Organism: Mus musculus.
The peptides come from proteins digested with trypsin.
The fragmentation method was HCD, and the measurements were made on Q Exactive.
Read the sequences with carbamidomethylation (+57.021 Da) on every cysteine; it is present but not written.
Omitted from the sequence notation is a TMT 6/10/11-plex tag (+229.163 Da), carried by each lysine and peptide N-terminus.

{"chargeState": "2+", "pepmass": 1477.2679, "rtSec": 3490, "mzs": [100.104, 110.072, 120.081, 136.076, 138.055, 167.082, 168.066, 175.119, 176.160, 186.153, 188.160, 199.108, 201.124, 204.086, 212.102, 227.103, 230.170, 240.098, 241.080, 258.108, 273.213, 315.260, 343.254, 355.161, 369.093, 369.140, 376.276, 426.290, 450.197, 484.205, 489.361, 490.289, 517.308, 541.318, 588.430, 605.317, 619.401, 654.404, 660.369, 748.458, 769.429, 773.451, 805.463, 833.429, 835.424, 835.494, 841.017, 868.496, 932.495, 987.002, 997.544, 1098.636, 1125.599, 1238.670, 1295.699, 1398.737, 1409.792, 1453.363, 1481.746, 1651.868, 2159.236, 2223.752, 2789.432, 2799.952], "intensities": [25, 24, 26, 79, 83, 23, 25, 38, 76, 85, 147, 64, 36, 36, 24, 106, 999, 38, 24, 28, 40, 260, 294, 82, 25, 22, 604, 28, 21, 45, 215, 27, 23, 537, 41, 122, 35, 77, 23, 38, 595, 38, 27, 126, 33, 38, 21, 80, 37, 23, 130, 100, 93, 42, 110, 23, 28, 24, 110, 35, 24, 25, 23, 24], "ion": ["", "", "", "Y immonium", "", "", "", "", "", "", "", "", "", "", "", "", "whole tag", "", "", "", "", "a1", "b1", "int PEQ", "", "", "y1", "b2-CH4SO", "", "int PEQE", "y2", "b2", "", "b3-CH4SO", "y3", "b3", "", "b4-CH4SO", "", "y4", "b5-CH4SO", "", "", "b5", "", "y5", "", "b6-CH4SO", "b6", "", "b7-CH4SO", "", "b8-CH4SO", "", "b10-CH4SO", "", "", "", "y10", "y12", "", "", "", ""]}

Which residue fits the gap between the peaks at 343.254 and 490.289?
The gap amounts to 147.035; the matching residue is methionine (M) with oxidation at residue mass 147.035.

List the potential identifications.
LM(ox)DLDVEQLGIPEQEYSCVIK - confident

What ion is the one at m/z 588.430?
The annotation at m/z 588.430 is y3, which stands for the last 3 residues (VIK), charge 1+.